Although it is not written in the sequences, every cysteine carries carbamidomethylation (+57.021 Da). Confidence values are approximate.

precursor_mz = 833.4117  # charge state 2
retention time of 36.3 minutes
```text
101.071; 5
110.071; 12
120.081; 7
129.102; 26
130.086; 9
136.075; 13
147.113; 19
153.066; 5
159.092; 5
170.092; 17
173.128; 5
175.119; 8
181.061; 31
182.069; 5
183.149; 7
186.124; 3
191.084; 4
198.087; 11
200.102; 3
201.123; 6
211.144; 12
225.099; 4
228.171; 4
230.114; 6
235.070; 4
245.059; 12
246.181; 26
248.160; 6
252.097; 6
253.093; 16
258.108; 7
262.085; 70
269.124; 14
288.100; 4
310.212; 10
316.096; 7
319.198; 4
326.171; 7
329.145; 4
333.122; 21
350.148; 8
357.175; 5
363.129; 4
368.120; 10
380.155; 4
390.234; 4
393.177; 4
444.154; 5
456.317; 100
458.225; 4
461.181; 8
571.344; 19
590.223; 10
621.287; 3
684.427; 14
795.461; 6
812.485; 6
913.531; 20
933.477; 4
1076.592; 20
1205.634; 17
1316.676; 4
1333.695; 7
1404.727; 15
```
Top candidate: NM(ox)AQEYTQIDPIVK, very strong
Mods: oxidation on M2
Formula: C72H116N18O25S
Calculated monoisotopic mass: 1664.8080 Da
Mass error: +0.5 ppm
Explained intensity: 75%
Bonds covered: 11 of 13
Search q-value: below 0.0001
Measured neutral mass: 1664.809 Da
Order not fixed by the main ion series: N1-M2, P11-I12
What each peak is: 101.071 imm Q, 129.102 y1-H2O, 130.086 y1-NH3, 136.075 imm Y, 147.113 y1, 183.149 int(PI-CO), 198.087 b2-CH4SO, 200.102 int(AQ), 211.144 int(PI), 228.171 y2-H2O, 230.114 int(TQ), 245.059 b2-NH3, 246.181 y2, 258.108 int(QE), 262.085 b2, 269.124 b3-CH4SO, 310.212 int(PIV), 316.096 b3-NH3, 326.171 int(IDP), 329.145 int(AQE), 333.122 b3, 357.175 int(QID), 393.177 int(YTQ), 444.154 b4-NH3, 456.317 y4, 458.225 int(TQID), 461.181 b4, 571.344 y5, 590.223 b5, 684.427 y6, 795.461 y7-NH3, 812.485 y7, 913.531 y8, 1076.592 y9, 1205.634 y10, 1316.676 y11-NH3, 1333.695 y11, 1404.727 y12

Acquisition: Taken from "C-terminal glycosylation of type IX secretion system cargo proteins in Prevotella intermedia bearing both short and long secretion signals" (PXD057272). Taxonomy: Prevotella intermedia ATCC 25611 = DSM 20706. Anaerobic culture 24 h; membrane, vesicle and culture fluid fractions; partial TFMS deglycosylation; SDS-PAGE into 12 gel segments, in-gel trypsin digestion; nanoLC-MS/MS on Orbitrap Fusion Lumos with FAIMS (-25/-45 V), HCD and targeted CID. Sample conditions: strain: ATCC 25611; medium: brain-heart infusion and tryptic soy broth with hemin, vitamin K and cysteine; time: 24 h growth. Digestion enzyme: trypsin. The mass spectrometer was Orbitrap Fusion Lumos.